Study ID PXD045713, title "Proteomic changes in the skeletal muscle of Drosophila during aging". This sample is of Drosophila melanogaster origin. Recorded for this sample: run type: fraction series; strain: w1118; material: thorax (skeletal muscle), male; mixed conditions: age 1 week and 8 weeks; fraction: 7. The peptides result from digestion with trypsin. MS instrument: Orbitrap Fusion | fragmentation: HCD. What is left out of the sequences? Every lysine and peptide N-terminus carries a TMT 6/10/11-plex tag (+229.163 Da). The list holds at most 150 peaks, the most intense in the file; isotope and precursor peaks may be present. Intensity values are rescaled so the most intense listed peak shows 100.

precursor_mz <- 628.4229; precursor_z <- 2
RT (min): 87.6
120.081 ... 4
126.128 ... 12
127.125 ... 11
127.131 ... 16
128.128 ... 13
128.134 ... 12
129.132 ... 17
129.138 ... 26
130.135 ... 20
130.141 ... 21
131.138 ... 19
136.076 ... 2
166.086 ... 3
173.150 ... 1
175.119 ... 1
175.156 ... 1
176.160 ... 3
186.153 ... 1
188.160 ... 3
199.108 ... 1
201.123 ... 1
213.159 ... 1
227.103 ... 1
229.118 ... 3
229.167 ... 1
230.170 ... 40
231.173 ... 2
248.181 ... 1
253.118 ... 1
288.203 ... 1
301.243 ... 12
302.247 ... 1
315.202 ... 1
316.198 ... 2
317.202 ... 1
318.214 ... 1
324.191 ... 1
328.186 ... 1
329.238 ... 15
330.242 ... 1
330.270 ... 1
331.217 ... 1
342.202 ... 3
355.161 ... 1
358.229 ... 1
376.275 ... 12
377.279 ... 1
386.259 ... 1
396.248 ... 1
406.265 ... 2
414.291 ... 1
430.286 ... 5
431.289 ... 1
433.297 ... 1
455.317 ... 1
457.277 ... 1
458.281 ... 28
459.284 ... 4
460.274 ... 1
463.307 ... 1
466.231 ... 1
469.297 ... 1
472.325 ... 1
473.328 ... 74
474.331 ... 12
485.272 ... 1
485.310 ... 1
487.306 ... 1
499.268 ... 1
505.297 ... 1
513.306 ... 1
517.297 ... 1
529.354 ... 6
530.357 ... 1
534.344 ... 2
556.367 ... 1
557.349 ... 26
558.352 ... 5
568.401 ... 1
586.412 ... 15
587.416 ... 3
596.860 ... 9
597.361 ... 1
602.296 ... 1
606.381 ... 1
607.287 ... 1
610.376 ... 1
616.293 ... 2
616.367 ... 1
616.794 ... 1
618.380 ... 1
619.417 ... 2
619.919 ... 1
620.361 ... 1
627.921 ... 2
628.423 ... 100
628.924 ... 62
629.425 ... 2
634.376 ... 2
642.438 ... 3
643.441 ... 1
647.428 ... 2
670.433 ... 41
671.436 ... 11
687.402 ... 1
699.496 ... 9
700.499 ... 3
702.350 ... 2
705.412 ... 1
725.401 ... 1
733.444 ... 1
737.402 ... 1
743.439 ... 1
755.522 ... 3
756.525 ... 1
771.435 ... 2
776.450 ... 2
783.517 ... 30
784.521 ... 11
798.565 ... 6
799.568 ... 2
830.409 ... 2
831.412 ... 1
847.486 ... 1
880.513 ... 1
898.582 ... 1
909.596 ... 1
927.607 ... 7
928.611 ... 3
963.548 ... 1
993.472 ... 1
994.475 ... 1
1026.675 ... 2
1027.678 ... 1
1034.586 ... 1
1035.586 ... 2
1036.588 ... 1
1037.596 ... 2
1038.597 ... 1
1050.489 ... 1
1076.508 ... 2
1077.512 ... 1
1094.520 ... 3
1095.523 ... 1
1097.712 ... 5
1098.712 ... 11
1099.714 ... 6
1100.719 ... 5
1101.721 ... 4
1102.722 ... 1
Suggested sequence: VEVLLPK (confidence 99%)
Formula: C54[13C]8H108N10[15N]2O14
Monoisotopic mass: 1254.8317 Da
Precursor error: -0.4 ppm
Intensity explained: 84%
Bonds covered: 6 of 6
Taxon: Drosophila melanogaster
Measured neutral mass: 1254.831 Da
Order not fixed by the main ion series: none
Labelled peaks: 628.423 is p++ | 473.328 is y2 | 628.924 is p++ M+1 | 670.433 is b4 | 230.170 is intact tag | 783.517 is b5 | 458.281 is b2 | 557.349 is b3 | 129.138 is reporter ion | 130.141 is reporter ion | 130.135 is reporter ion | 131.138 is reporter ion | 129.132 is reporter ion | 127.131 is reporter ion | 329.238 is b1 | 586.412 is y3 | 128.128 is reporter ion | 128.134 is reporter ion | 126.128 is reporter ion | 474.331 is y2 M+1 | 376.275 is y1 | 301.243 is a1 | 671.436 is b4 M+1 | 127.125 is reporter ion | 784.521 is b5 M+1 | 699.496 is y4 | 927.607 is y6 | 529.354 is a3 | 798.565 is y5 | 558.352 is b3 M+1 | 430.286 is a2 | 459.284 is b2 M+1 | 642.438 is a4 | 928.611 is y6 M+1 | 587.416 is y3 M+1 | 755.522 is a5 | 700.499 is y4 M+1 | 229.118 is internal EV | 342.202 is internal EVL | 231.173 is intact tag M+1 | 629.425 is p++ M+2 | 799.568 is y5 M+1 | 619.417 is p-H2O++ | 530.357 is a3 M+1 | 330.242 is b1 M+1 | 568.401 is y3-H2O | 377.279 is y1 M+1 | 909.596 is y6-H2O | 619.919 is p-H2O++ M+1 | 201.123 is internal EV-CO | 302.247 is a1 M+1 | 756.525 is a5 M+1 | 431.289 is a2 M+1 | 643.441 is a4 M+1 | 324.191 is internal EVL-H2O | 455.317 is y2-H2O | 213.159 is internal VL
Likely also present: QFLSAAQSVDFSK/3 at m/z 629.35, with 463.307 is y2 | 505.297 is b2 | 610.376 is y3 | 618.380 is b3 | 705.412 is b4 | 725.401 is y4 | 776.450 is b5 | 847.486 is b6